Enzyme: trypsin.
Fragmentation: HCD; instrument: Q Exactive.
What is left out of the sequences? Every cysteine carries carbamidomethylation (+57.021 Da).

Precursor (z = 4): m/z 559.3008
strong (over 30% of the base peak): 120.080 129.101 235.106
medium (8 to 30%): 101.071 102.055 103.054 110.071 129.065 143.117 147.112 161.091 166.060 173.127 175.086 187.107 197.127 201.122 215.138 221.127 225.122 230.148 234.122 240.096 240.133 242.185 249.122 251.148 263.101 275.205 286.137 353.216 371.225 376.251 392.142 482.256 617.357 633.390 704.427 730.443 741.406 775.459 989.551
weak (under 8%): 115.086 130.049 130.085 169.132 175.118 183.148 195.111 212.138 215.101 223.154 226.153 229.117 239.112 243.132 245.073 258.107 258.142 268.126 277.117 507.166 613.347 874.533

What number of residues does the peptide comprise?
Residue count: 20.

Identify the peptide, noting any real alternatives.
#1 LKELEQIDFEDVAASGLTKK	0.99

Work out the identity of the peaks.
129.101 y1-H2O, 120.080 F immonium, 775.459 y8, 704.427 y7, 102.055 E immonium, 633.390 y6, 392.142 internal-DFE, 353.216 b3-H2O, 741.406 b6, 147.112 y1, 240.133 internal-SGL-H2O, 989.551 y10, 242.185 b2, 376.251 y3, 286.137 internal-DVA, 371.225 b3, 275.205 y2, 101.071 Q immonium, 130.085 y1-NH3, 507.166 internal-DFED, 258.142 internal-SGL, 874.533 y9, 613.347 b5

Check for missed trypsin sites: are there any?
Count: 2. Location: after K2 and K19.

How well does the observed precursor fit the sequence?
The m/z calculates to 559.3033, so the error is -4.5 ppm.